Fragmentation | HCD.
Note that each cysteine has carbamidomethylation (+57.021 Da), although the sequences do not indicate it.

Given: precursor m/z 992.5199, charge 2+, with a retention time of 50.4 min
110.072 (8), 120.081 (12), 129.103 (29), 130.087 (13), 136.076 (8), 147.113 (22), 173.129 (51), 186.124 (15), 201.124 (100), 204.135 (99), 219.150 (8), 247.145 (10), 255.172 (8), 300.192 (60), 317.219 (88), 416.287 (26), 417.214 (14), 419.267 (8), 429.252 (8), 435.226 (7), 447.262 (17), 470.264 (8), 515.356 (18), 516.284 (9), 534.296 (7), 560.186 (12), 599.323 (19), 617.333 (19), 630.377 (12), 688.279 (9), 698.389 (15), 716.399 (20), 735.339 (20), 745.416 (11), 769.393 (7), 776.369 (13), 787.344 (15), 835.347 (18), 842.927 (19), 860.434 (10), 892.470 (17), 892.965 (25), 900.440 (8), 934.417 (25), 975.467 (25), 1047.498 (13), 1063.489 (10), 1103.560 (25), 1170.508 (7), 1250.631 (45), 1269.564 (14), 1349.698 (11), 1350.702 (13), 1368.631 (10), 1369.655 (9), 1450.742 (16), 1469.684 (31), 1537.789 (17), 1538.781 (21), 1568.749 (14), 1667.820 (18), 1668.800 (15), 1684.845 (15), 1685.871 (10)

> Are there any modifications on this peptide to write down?
Nope.

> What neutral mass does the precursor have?
1983.025 Da, where the mass equals 2 times (m/z − 1.00728).

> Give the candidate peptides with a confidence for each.
TVVFSTVFKDDDDVVIGK, 99%

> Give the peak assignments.
120.081: immonium F, 129.103: y1-H2O, 130.087: y1-NH3, 147.113: y1, 173.129: a2, 186.124: y2-H2O, 201.124: b2, 204.135: y2, 219.150: int VF-CO, 247.145: int VF, 300.192: b3, 317.219: y3, 416.287: y4, 419.267: a4, 429.252: b4-H2O, 435.226: int VFST, 447.262: b4, 515.356: y5, 516.284: b5-H2O, 534.296: b5, 617.333: b6-H2O, 716.399: b7-H2O, 735.339: b13^2, 745.416: y7, 769.393: y14^2, 776.369: b14-NH3^2, 842.927: y15^2, 860.434: y8, 892.470: y16^2, 892.965: y16^2+i, 975.467: y9, 1103.560: y10, 1250.631: y11, 1349.698: y12, 1350.702: y12+i, 1450.742: y13, 1469.684: b13, 1537.789: y14, 1538.781: y14+i, 1568.749: b14, 1667.820: b15, 1684.845: y15

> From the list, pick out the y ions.
y1, y2, y3, y4, y5, y7, y8, y9, y10, y11, y12, y13, y14, y15 and y16.